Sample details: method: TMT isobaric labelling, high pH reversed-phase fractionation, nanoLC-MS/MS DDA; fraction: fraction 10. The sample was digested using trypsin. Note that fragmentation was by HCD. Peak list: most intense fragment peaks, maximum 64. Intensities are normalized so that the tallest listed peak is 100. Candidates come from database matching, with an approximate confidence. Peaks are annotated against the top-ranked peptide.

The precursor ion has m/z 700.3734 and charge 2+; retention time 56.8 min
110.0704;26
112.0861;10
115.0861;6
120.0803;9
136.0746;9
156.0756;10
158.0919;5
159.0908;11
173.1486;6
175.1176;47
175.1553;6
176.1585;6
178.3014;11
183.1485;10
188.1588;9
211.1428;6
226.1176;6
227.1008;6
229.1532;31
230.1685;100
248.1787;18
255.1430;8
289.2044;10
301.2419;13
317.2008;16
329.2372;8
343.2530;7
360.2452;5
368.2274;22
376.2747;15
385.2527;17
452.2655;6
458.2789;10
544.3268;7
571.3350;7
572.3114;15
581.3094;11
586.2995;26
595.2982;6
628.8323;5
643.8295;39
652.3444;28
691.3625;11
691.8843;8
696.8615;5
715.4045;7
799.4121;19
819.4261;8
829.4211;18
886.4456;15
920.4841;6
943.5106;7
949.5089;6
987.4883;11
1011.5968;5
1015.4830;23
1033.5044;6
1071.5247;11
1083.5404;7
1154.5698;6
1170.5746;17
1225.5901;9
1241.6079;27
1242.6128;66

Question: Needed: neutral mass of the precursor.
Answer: 1398.732 Da; that is (m/z − 1.00728) times 2.

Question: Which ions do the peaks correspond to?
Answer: 229.1532 is y2 +PL | 385.2527 is y3 +R | 819.4261 is y7 | 920.4841 is y8 +T | 1083.5404 is y9 +Y | 317.2008 is b1 +[TMT6plex]-S | 581.3094 is b3 +YT | 652.3444 is b4 +A | 799.4121 is b5 +F | 886.4456 is b6 +S | 1015.4830 is b7 +E | 586.2995 is b8++ +R | 211.1428 is y2-H2O | 368.2274 is y3-NH3 | 1154.5698 is b8-NH3 | 289.2044 is a1 | 452.2655 is a2 | 987.4883 is a7 | 691.3625 is precursor-H2O++ | 112.0861 is Imm-R-NH3 | 120.0803 is Imm-F | 136.0746 is Imm-Y | 230.1685 is tag ion

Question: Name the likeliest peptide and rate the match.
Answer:
* [TMT6plex]-SYTAFSERPL	99%

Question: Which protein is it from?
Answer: F-box only protein 9 (FBXO9, Q9UK97, Homo sapiens), residues 438 to 447; it is shared, with other genes numbering 1.

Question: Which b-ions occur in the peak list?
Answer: b1, b3, b4, b5, b6, b7 and b8.

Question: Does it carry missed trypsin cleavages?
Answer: None were missed.

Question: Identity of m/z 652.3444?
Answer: The m/z 652.3444 peak is b4, meaning the first 4 residues (SYTA), charge 1+.